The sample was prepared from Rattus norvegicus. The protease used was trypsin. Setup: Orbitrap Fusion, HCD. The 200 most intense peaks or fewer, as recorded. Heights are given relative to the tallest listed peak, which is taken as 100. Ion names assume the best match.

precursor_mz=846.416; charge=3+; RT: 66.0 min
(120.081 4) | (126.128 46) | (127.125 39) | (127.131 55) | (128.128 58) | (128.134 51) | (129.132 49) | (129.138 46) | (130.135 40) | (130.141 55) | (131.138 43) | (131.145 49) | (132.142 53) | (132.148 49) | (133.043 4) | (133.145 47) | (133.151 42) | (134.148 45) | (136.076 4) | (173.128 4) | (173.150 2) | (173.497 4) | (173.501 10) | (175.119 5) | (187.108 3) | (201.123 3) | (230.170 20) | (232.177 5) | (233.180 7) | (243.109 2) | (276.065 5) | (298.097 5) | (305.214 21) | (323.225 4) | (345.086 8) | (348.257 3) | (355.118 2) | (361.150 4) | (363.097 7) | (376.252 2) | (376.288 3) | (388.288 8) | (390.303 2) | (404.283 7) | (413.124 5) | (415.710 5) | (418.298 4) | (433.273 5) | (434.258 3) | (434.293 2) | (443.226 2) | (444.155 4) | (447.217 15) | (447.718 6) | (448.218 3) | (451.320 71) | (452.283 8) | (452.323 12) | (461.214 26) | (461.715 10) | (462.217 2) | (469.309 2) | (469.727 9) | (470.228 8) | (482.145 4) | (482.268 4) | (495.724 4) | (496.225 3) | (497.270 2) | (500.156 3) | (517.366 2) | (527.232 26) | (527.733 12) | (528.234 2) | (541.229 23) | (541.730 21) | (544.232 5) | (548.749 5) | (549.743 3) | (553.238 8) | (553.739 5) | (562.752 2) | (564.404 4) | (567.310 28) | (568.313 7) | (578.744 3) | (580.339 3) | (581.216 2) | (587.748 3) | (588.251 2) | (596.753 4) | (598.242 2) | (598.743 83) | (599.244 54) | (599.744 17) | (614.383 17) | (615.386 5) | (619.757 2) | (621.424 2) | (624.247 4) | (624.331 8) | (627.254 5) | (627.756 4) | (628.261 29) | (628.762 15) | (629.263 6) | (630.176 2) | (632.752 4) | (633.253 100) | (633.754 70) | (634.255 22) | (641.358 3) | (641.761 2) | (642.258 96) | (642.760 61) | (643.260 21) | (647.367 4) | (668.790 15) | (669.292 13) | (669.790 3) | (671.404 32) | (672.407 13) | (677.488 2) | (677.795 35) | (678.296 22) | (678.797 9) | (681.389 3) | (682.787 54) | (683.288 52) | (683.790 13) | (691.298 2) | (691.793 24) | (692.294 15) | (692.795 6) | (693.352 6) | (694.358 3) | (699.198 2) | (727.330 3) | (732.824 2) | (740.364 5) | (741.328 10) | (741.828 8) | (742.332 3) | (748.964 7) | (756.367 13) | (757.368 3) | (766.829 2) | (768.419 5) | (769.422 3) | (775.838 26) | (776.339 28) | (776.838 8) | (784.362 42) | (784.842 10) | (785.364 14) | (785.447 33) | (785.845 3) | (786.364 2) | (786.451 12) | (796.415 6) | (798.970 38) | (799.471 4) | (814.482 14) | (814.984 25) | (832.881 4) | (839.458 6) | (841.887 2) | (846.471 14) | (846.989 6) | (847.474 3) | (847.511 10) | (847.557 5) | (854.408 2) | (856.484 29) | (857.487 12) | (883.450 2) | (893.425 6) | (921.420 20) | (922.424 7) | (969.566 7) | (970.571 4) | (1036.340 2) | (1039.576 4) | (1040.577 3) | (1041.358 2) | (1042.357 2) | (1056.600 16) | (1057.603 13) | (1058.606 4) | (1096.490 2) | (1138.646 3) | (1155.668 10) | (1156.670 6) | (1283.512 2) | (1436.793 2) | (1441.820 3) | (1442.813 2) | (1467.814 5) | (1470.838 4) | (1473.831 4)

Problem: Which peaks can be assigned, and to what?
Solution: 451.320 y1 +K(+304.21), 614.383 y2 +Y, 671.404 y3 +G, 785.447 y4 +N, 856.484 y5 +A, 969.566 y6 +L, 1056.600 y7 +S, 1155.668 y8 +V, 452.283 b1 +(+304.21)-F, 567.310 b2 +D, 624.331 b3 +G, 784.362 b4 +C(+57.02), 921.420 b5 +H, 461.214 b5²⁺, 541.229 b6²⁺ +C(+57.02), 598.743 b7²⁺ +D, 1283.512 b8 +S, 642.258 b8²⁺, 691.793 b9²⁺ +V, 741.328 b10²⁺ +V, 784.842 b11²⁺ +S, 434.293 y1-NH3, 768.419 y4-NH3, 839.458 y5-NH3, 1039.576 y7-NH3, 1138.646 y8-NH3, 633.253 b8-H2O²⁺, 682.787 b9-H2O²⁺, 775.838 b11-H2O²⁺, 756.367 a4, 893.425 a5, 173.128 SL-CO internal, 187.108 SV internal, 201.123 SL internal, 243.109 ANG internal, 276.065 C(+57.02)D internal, 298.097 C(+57.02)H internal, 345.086 C(+57.02)DS-H2O internal, 355.118 GC(+57.02)H internal, 363.097 C(+57.02)DS internal, 413.124 HC(+57.02)D internal, 500.156 HC(+57.02)DS internal, 120.081 imm. F, 133.043 imm. C(cam), 136.076 imm. Y, 305.214 cleaved tag, 126.128 reporter, 127.125 reporter, 127.131 reporter, 128.128 reporter, 128.134 reporter, 129.132 reporter, 129.138 reporter, 130.135 reporter, 130.141 reporter, 131.138 reporter, 131.145 reporter, 132.142 reporter, 132.148 reporter, 133.145 reporter, 133.151 reporter, 134.148 reporter, 452.323 y1 isotope, 461.715 b5²⁺ isotope, 462.217 b5²⁺ 2nd isotope, 541.730 b6²⁺ isotope, 568.313 b2 isotope, 599.244 b7²⁺ isotope, 599.744 b7²⁺ 2nd isotope, 615.386 y2 isotope, 633.754 b8-H2O²⁺ isotope, 634.255 b8-H2O²⁺ 2nd isotope, 642.760 b8²⁺ isotope, 643.260 b8²⁺ 2nd isotope, 672.407 y3 isotope, 683.288 b9-H2O²⁺ isotope, 683.790 b9-H2O²⁺ 2nd isotope, 692.294 b9²⁺ isotope, 692.795 b9²⁺ 2nd isotope, 741.828 b10²⁺ isotope, 742.332 b10²⁺ 2nd isotope, 757.368 a4 isotope, 769.422 y4-NH3 isotope, 776.339 b11-H2O²⁺ isotope, 776.838 b11-H2O²⁺ 2nd isotope, 785.364 b4 isotope, 786.364 b4 2nd isotope, 786.451 y4 isotope, 857.487 y5 isotope, 922.424 b5 isotope, 970.571 y6 isotope, 1040.577 y7-NH3 isotope, 1057.603 y7 isotope, 1058.606 y7 2nd isotope, 1156.670 y8 isotope

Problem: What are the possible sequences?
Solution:
1) (+304.21)-FDGC(+57.02)HC(+57.02)DSVVSLANGYK(+304.21) (0.99)

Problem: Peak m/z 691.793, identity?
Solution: Ion: b9²⁺. m/z: 691.793. Corresponds to the first 9 residues (FDGCHCDSV), charge 2+.

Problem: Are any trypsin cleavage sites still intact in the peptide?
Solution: None present.